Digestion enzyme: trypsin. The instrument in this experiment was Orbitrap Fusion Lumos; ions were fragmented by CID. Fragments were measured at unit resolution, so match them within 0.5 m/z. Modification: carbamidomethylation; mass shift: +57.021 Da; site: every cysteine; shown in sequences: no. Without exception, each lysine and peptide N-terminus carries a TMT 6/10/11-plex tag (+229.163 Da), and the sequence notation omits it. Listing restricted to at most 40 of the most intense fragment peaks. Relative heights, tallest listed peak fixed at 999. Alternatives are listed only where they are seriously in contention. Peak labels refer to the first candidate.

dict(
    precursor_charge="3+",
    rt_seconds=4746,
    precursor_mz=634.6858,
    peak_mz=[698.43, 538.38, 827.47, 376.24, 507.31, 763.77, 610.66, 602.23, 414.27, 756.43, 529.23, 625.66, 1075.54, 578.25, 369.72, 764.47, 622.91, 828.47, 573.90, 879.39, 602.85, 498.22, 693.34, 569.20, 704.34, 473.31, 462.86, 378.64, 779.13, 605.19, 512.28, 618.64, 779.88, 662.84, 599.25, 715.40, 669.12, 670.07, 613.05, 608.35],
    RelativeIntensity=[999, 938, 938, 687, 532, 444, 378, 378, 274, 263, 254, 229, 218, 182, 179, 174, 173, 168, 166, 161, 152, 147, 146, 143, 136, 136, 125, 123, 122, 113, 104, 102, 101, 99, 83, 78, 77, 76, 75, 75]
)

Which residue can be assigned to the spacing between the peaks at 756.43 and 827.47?
The interval measures 71.04 and matches alanine (A), residue mass 71.04.

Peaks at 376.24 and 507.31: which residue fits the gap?
They sit 131.07 apart, and that matches methionine (M) (residue mass 131.04).

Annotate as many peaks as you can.
b12^2 at 698.43, y8^2 at 538.38, b6 at 827.47, y1 at 376.24, y2 at 507.31, b13^2 at 763.77, b2 at 414.27, b5 at 756.43, y8-18^2 at 529.23, y8 at 1075.54, y3 at 578.25, b6 13C at 828.47, y9^2 at 573.90, y6 at 879.39, y4 at 693.34, b7^2 at 462.86, b10^2 at 605.19, b8^2 at 512.28, b11^2 at 662.84

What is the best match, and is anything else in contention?
SPQTLAPVGEDAMK
How sure: 99%

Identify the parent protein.
Symplekin (SYMPK, Q92797), residues 1243 to 1256.

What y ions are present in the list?
y1, y2, y3, y4, y6, y8 and y9.